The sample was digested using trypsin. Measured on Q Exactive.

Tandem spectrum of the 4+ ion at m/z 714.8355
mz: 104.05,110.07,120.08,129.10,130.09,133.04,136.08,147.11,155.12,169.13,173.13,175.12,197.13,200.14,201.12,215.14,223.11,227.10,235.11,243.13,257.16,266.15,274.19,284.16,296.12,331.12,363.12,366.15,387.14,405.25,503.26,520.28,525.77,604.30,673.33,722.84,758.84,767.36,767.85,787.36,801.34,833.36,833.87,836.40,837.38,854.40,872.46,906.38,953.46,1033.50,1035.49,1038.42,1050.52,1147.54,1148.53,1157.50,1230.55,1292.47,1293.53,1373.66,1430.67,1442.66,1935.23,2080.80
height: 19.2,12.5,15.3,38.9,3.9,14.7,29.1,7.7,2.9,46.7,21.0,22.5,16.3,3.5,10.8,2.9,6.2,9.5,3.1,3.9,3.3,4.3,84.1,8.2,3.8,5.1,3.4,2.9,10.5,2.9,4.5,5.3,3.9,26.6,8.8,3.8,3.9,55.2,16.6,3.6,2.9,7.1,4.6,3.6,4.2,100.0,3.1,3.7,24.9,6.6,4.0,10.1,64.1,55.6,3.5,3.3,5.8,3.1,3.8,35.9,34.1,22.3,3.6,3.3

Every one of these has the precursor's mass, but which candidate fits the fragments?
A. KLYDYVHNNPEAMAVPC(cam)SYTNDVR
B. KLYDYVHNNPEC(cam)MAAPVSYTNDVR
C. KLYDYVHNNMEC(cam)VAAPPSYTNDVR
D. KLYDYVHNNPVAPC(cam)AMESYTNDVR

Choose B, KLYDYVHNNPEC(cam)MAAPVSYTNDVR.

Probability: 99%
Peak identities: imm. M at 104.05 | imm. H at 110.07 | imm. C(cam) at 133.04 | imm. Y at 136.08 | int(PV-CO) at 169.13 | y1 at 175.12 | int(PV) at 197.13 | int(PE) at 227.10 | y2-NH3 at 257.16 | int(PVS-H2O) at 266.15 | y2 at 274.19 | int(PVS) at 284.16 | int(TND) at 331.12 | int(C(cam)MA) at 363.12 | int(HNN) at 366.15 | int(PEC(cam)) at 387.14 | b3 at 405.25 | y4 at 503.26 | b4 at 520.28 | y9++ at 525.77 | y5 at 604.30 | b12-NH3++ at 758.84 | y6 at 767.36 | y7-H2O at 836.40 | y7-NH3 at 837.38 | y7 at 854.40 | y8 at 953.46 | b8 at 1033.50 | y9 at 1050.52 | b9 at 1147.54 | b11 at 1373.66